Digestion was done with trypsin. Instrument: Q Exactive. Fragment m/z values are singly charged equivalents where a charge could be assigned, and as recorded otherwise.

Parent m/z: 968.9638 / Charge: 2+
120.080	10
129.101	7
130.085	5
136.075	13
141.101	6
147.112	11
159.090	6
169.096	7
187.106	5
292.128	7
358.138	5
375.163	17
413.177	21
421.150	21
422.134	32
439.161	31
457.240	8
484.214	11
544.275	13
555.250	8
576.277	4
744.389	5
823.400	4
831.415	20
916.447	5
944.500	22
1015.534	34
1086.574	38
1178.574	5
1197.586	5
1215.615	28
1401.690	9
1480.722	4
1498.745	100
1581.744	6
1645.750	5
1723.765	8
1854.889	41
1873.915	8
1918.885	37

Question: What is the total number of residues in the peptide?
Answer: Length: 16 residues.

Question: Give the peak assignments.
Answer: 147.112 y1+ +K, 457.240 y3+ +YF, 544.275 y4+ +S, 744.389 y6+ +SL, 831.415 y7+ +S, 944.500 y8+ +L, 1015.534 y9+ +A, 1086.574 y10+ +A, 1215.615 y11+ +E, 1401.690 y12+ +W, 1498.745 y13+ +P, 823.400 y14++ +M[Oxidation], 292.128 b2+ +QY, 439.161 b3+ +M[Oxidation], 129.101 y1-H2O+, 130.085 y1-NH3+, 1480.722 y13-H2O+, 375.163 b3-CH4SO+, 421.150 b3-H2O+, 422.134 b3-NH3+, 413.177 int PWE, 484.214 int PWEA, 555.250 int PWEAA, 120.080 F immonium, 136.075 Y immonium, 159.090 W immonium

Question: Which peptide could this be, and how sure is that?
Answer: QYM[Oxidation]PWEAALSSLSYFK (confident)

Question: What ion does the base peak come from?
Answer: m/z 1498.745 is labelled y13+, which refers to the last 13 residues (PWEAALSSLSYFK), charge 1+.

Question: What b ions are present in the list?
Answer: b2 and b3.

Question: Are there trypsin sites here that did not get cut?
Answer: No site was missed.

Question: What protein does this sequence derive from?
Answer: Aminopeptidase N (ANPEP, P15144), residues 691 to 706.